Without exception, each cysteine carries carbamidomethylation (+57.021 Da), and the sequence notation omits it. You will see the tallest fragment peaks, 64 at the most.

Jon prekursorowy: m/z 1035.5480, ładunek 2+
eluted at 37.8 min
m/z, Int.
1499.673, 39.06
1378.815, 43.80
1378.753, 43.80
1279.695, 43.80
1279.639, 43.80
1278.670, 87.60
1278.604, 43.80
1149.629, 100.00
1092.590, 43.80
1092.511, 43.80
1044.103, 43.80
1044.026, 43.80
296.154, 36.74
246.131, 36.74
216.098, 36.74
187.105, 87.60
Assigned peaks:
* 187.105 = b2
* 1092.590 = y10
* 1149.629 = y11
* 1278.670 = y12
Best hit: SVVPYFVEGANLFITQSAK - 60%
Observed mass: 2069.081 Da

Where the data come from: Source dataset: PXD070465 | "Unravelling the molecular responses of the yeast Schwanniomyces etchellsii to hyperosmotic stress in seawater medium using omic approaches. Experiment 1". Recorded for this sample: organism: Schwanniomyces etchellsii; strain: CECT 11406; material: yeast cells. The protein sample was treated with trypsin for digestion. Instrument used: TripleTOF 6600+.